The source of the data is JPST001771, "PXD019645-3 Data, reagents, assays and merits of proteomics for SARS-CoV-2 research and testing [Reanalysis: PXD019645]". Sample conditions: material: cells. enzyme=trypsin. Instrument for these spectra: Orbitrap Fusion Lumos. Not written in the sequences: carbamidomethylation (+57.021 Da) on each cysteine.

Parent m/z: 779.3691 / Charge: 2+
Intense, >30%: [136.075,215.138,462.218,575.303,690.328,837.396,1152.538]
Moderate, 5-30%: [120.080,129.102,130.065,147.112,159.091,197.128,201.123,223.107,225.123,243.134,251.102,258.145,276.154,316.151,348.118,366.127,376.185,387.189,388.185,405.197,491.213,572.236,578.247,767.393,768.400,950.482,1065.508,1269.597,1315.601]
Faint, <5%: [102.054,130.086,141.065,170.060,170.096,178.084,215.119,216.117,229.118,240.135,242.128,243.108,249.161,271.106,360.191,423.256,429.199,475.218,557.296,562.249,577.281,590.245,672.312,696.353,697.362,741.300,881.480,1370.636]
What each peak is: 136.075 is Imm-Y, 215.138 is a(2), 462.218 is y(4), 575.303 is y(5), 837.396 is y(7), 1152.538 is y(10), 690.328 is y(6), 243.134 is b(2), 1065.508 is y(9), 1315.601 is y(11), 950.482 is y(8), 276.154 is y(2), 388.185 is b(3)-H2O, 366.127 is internal YSD, 258.145 is y(2)-H2O, 348.118 is internal YSD-H2O, 225.123 is b(2)-H2O, 376.185 is internal DLF, 147.112 is y(1), 405.197 is y(3), 223.107 is internal YS-CO, 251.102 is internal YS, 387.189 is y(3)-H2O, 129.102 is y(1)-H2O, 316.151 is internal SDL, 491.213 is internal DLFD, 120.080 is Imm-F, 201.123 is internal DL-CO, 102.054 is a(1), 229.118 is internal DL, 429.199 is internal IGEE, 475.218 is b(4)-H2O, 130.086 is y(1)-NH3, 590.245 is b(5)-H2O, 557.296 is y(5)-H2O, 672.312 is y(6)-H2O
Sequence: ELYSDLFDIGEEK
Reliability: confident
Modified residues: none
Formula: C70H104N14O26
Monoisotopic mass: 1556.7246 Da
Error: -0.6 ppm
Intensity explained: 82%
Bonds covered: 11 of 12
Measured neutral mass: 1556.724 Da
Order not fixed by the main ion series: E1-L2